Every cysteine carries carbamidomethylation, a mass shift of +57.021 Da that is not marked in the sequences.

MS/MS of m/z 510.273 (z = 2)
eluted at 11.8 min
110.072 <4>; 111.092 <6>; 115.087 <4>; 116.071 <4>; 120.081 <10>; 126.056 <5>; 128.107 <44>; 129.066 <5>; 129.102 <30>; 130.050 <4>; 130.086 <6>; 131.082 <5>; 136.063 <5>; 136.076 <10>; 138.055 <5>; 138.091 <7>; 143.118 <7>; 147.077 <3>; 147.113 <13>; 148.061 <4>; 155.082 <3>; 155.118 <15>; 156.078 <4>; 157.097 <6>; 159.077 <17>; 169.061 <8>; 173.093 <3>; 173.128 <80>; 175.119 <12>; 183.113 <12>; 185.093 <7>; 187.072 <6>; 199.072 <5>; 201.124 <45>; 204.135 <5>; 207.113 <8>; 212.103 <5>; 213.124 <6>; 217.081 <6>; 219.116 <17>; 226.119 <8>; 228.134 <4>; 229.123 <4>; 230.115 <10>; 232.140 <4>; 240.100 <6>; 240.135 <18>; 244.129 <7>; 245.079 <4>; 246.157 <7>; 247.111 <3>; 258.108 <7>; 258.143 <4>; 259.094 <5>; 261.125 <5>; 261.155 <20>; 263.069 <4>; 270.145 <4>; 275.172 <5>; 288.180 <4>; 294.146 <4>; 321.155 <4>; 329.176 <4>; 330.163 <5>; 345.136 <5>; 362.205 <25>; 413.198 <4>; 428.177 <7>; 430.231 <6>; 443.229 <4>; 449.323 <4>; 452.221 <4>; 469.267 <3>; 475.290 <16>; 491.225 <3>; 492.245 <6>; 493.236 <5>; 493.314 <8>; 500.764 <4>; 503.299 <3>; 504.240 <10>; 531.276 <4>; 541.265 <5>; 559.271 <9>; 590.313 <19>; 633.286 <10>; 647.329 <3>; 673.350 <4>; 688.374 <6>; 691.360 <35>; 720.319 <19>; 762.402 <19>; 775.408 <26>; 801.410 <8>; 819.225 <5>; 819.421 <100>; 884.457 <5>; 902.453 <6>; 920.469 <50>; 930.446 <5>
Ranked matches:
1. VTGATDLTNK 99%
Formula: C42H74N12O17
Theoretical neutral mass: 1018.5295 Da
Explained intensity: 56%
Bonds covered: 9 of 9
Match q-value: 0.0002
Neutral mass: 1018.531 Da
Stretches of unproven order: none
Explained peaks:
147.113 → y(1)
261.155 → y(2)
362.205 → y(3)
475.290 → y(4)
590.313 → y(5)
691.360 → y(6)
762.402 → y(7)
819.421 → y(8)
920.469 → y(9)
201.124 → b(2)
258.143 → b(3)
329.176 → b(4)
430.231 → b(5)
129.102 → y(1)-H2O
130.086 → y(1)-NH3
244.129 → y(2)-NH3
673.350 → y(6)-H2O
801.410 → y(8)-H2O
902.453 → y(9)-H2O
452.221 → y(9)-NH3++
183.113 → b(2)-H2O
240.135 → b(3)-H2O
173.128 → a(2)
129.066 → int GA
131.082 → int TG-CO
155.082 → int AT-H2O
159.077 → int TG
173.093 → int AT
199.072 → int TD-H2O
212.103 → int TGA-H2O
217.081 → int TD
230.115 → int TGA
330.163 → int TDL

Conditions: Proteolysis was carried out with trypsin. Mass spectrometer Orbitrap Exploris 240, fragmentation HCD.